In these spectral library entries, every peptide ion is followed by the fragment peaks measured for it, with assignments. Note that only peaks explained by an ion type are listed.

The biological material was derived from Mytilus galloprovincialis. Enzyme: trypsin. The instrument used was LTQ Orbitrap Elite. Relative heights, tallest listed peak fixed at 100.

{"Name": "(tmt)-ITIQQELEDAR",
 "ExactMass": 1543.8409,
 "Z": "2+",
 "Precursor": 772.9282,
 "mz_values": [101.070, 158.092, 175.119, 229.131, 230.171, 242.150, 246.156, 315.260, 343.255, 361.183, 426.292, 444.302, 529.392, 557.387, 603.308, 685.445, 732.348, 785.503, 813.502, 860.411, 942.550, 988.466, 1101.547, 1202.606, 1299.696],
 "intensity_values": [6, 13, 33, 4, 92, 5, 100, 26, 31, 8, 9, 32, 5, 24, 10, 41, 7, 7, 17, 7, 20, 13, 20, 74, 17],
 "assignment": ["immonium Q", "y1-NH3", "y1", "y2-NH3", "cleaved tag", "internal IQ", "y2", "a1", "b1", "y3", "b2-H2O", "b2", "a3", "b3", "y5", "b4", "y6", "a5", "b5", "y7", "b6", "y8", "y9", "y10", "b9"]}
Confidence: 0.99

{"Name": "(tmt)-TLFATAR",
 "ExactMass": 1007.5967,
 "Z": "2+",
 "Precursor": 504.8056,
 "mz_values": [120.081, 158.092, 175.119, 229.129, 230.170, 303.223, 331.218, 347.202, 401.214, 416.306, 444.302, 563.374, 565.308, 591.371, 662.408, 678.390, 745.444, 763.456],
 "intensity_values": [38, 31, 85, 19, 100, 14, 29, 10, 11, 10, 53, 16, 19, 88, 70, 38, 21, 39],
 "assignment": ["immonium F", "y1-NH3", "y1", "y2-NH3", "cleaved tag", "a1", "b1", "y3", "y4-NH3", "a2", "b2", "a3", "y5", "b3", "b4", "y6", "b5-H2O", "b5"]}
Confidence: 0.99

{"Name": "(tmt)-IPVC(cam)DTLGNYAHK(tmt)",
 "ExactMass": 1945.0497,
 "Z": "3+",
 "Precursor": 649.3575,
 "mz_values": [110.071, 133.043, 136.076, 197.129, 230.170, 315.259, 343.254, 357.158, 376.275, 513.334, 539.375, 584.372, 699.407, 747.434, 814.431, 897.476, 915.478, 918.498, 1085.585],
 "intensity_values": [34, 18, 41, 8, 100, 32, 70, 13, 65, 92, 70, 41, 22, 14, 82, 9, 46, 45, 10],
 "assignment": ["immonium H", "immonium C(cam)", "immonium Y", "internal PV", "cleaved tag", "a1", "b1", "internal PVC(cam)", "y1", "y2", "b3", "y3", "b4", "y4", "b5", "b6-H2O", "b6", "y6", "b8"]}
Confidence: 0.99

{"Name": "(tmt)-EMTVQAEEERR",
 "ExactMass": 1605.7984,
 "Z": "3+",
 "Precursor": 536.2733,
 "mz_values": [101.071, 102.055, 104.053, 112.087, 175.119, 201.087, 230.170, 314.194, 331.219, 359.213, 443.235, 460.262, 490.254, 563.306, 572.277, 573.290, 589.303, 591.301, 662.371, 690.371, 701.316, 718.348, 772.358, 789.384, 818.428, 889.457, 900.413, 917.439, 999.486],
 "intensity_values": [16, 16, 11, 9, 43, 7, 30, 6, 16, 31, 9, 6, 46, 26, 11, 19, 8, 100, 7, 32, 17, 10, 31, 15, 13, 8, 33, 8, 13],
 "assignment": ["immonium Q", "immonium E", "immonium M", "immonium R-NH3", "y1", "internal AE", "cleaved tag", "y2-NH3", "y2", "b1", "y3-NH3", "y3", "b2", "a3", "y4-NH3", "b3-H2O", "y4", "b3", "a4", "b4", "y5-NH3", "y5", "y6-NH3", "y6", "b5", "b6", "y7-NH3", "y7", "y8-NH3"]}
Confidence: 0.99